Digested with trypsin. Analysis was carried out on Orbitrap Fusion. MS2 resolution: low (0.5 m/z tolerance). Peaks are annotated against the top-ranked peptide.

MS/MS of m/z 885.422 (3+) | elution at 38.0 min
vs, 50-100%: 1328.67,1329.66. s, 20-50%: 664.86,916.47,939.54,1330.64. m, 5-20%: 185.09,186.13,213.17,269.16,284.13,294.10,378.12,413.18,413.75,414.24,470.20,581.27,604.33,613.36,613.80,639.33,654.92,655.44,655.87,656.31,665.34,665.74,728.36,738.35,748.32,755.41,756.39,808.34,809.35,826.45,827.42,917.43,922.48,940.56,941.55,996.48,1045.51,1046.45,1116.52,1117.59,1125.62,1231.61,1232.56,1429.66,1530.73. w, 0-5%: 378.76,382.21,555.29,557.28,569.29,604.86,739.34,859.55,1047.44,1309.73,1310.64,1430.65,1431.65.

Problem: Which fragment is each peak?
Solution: 185.09: b2 | 294.10: y2 | 413.75: b9^2+ | 557.28: b6 | 581.27: y5 | 604.33: b13-H2O^2+ | 613.36: b13^2+ | 639.33: b7-NH3 | 654.92: b14-H2O^2+ | 656.31: b7 | 664.86: y12^2+ | 728.36: y6 | 738.35: b8-NH3 | 755.41: b8 | 756.39: b8 M+1 | 808.34: b9-H2O | 809.35: b9-NH3 | 826.45: b9 | 827.42: b9 M+1 | 859.55: y7 | 916.47: y8 | 917.43: y8 M+1 | 922.48: b10-NH3 | 939.54: b10 | 940.56: b10 M+1 | 996.48: b11 | 1045.51: y9 | 1046.45: y9 M+1 | 1231.61: y11 | 1232.56: y11 M+1 | 1309.73: b14-NH3 | 1328.67: y12 | 1329.66: y12 M+1 | 1429.66: y13 | 1430.65: y13 M+1 | 1530.73: y14

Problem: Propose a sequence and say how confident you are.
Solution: SPSGNNVVAIGQTTPDAEGMFGTEFK
Assignment confidence: 0.99
Not ruled out: -

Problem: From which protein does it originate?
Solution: PEFG-CTERM sorting domain-containing protein (Nmar_0344, A9A456), residues 68 to 93.